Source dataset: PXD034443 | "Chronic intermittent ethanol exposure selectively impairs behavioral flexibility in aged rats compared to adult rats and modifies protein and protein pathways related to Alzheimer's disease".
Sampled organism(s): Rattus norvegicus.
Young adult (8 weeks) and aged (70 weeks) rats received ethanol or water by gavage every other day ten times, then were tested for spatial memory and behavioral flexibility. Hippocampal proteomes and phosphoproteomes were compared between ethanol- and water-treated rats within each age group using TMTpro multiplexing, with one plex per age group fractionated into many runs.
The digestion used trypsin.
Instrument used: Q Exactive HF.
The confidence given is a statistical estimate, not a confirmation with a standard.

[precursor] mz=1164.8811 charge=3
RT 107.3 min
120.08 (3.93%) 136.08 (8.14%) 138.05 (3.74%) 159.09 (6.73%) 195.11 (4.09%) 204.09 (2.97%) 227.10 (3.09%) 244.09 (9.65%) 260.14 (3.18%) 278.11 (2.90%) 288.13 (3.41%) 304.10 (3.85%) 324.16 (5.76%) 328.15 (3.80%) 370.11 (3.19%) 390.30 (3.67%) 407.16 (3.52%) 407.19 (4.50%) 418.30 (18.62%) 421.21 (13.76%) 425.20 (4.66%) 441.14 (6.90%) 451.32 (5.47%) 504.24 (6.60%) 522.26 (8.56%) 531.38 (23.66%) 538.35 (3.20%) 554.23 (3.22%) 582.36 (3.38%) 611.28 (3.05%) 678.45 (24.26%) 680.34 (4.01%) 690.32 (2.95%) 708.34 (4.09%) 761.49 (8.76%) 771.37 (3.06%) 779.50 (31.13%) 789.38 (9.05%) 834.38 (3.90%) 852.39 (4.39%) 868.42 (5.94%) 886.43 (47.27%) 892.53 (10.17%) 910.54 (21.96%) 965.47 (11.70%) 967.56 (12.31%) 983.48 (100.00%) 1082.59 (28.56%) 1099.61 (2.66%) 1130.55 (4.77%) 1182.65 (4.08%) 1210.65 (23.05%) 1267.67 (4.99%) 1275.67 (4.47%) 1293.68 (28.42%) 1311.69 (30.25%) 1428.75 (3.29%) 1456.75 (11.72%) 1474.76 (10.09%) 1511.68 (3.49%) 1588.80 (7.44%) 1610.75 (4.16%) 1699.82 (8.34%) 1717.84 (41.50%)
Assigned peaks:
mz,ion
120.08,imm. F
136.08,imm. Y
159.09,imm. W
195.11,int PP
227.10,int PE
244.09,int DQ
260.14,int TW-CO
278.11,int YN
288.13,int TW
304.10,int MGD
324.16,int PPE
328.15,int PET
390.30,a1
407.16,int YNE
418.30,b1
421.21,int PPPE
425.20,int PPET
522.26,int PPPET
531.38,b2
611.28,int PPETW
678.45,b3
708.34,int PPPETW
761.49,b4-H2O
771.37,y7-H2O
779.50,b4
789.38,y7
868.42,y8-H2O
886.43,y8
892.53,b5-H2O
910.54,b5
965.47,y9-H2O
967.56,b6
983.48,y9
1082.59,b7
1130.55,y10
1182.65,a8
1210.65,b8
1293.68,b9-H2O
1311.69,b9
1456.75,b10-H2O
1474.76,b10
1588.80,b11
1699.82,b12-H2O
1717.84,b12
Matches:
1. (tmtpro)-LIFTMGDQTYNEMGDVDQFPPPETWGSL 99%
Formula: C151[13C]7H231N33[15N]2O50S2
Theoretical neutral mass: 3491.6226 Da
Mass error: -0.3 ppm
Intensity explained: 88%
Cleavages seen: 16 of 27
From protein: Golgi associated, gamma adaptin ear containing, ARF binding protein 1 (Gga1, A0A8I6GLY6)
Species: Rattus norvegicus